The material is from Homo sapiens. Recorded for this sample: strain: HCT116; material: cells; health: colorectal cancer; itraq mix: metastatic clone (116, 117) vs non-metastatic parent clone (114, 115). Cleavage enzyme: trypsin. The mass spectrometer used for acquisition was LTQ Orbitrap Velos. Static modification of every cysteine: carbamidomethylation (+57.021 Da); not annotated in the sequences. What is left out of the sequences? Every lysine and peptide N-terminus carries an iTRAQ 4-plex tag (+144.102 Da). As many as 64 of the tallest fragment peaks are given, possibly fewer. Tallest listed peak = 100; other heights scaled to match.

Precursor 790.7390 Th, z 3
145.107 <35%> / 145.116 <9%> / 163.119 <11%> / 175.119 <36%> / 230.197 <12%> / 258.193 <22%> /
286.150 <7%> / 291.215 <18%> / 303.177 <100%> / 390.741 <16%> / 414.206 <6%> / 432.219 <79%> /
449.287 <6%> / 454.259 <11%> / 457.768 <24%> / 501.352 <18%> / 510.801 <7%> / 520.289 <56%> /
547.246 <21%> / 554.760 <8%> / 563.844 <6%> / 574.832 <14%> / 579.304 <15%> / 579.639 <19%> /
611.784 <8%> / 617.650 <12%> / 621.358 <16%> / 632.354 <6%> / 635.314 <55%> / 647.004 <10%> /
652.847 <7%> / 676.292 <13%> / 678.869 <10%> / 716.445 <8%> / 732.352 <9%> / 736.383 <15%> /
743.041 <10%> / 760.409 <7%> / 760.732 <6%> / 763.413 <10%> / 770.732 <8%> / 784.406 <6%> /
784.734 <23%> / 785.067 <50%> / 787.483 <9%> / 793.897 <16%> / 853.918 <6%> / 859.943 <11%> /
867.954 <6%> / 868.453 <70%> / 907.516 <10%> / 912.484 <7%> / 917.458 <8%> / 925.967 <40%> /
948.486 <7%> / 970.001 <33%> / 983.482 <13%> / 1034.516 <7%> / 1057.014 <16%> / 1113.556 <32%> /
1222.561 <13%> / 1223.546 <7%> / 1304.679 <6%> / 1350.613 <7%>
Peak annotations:
145.107	cleaved tag
175.119	y1
230.197	a1
258.193	b1
286.150	y2-NH3
303.177	y2
414.206	y3-H2O
432.219	y3
454.259	b5++
510.801	b6++
520.289	b3
547.246	y4
554.760	y7++
574.832	b7++
611.784	y8++
617.650	y12+++
635.314	b4
676.292	y5
732.352	y10++
784.734	precursor-H2O+++
785.067	precursor-NH3+++
859.943	y11-NH3++
868.453	y11++
907.516	b5
912.484	b11++
917.458	y12-NH3++
925.967	y12++
948.486	y6
970.001	b12++
983.482	y13++
1034.516	b13++
1057.014	y14++
1222.561	y8
1223.546	y8 iso1
1350.613	y9
Peptide: LFDDKLQNCKEDEQR, 99%
Modified residues: only the fixed ones
Chemical formula: C92[13C]9H164N27[15N]3O33S
Calculated monoisotopic mass: 2369.2011 Da
Share of listed intensity explained: 71%
Backbone bonds with an ion: 14 of 14
Source protein: Oxysterol-binding protein-related protein 9 (OSBPL9, Q96SU4)
Precursor neutral mass: 2369.195 Da
Order not shown by the fragments: none